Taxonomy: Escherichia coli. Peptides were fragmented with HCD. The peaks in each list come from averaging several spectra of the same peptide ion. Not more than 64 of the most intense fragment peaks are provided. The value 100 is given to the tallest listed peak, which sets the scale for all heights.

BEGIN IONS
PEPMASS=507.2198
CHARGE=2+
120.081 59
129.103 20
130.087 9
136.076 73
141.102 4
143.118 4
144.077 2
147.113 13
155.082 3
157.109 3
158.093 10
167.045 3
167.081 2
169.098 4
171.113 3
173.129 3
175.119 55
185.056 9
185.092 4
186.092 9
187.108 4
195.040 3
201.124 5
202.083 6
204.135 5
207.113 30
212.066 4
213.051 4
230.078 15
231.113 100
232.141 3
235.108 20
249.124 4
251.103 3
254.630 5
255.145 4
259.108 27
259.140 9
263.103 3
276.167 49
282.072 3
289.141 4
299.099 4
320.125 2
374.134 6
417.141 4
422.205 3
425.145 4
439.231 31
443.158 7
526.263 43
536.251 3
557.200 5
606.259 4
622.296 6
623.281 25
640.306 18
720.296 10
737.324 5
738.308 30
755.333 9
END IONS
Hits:
1. E[-18.0106]FDNSYTR (confidence 99%)
Monoisotopic mass: 1012.4250 Da
Intensity explained: 76%
Identified fragments: 120.081: imm(F); 136.076: imm(Y); 157.109: y1-H2O; 158.093: y1-NH3; 175.119: y1; 202.083: internal NS; 230.078: internal DN; 231.113: a2; 235.108: internal FD-CO; 251.103: internal SY; 254.630: y4-H2O^2; 259.108: b2; 259.140: y2-NH3; 263.103: internal FD; 276.167: y2; 374.134: b3; 422.205: y3-NH3; 439.231: y3; 526.263: y4; 557.200: b5-H2O; 622.296: y5-H2O; 623.281: y5-NH3; 640.306: y5; 737.324: y6-H2O; 738.308: y6-NH3; 755.333: y6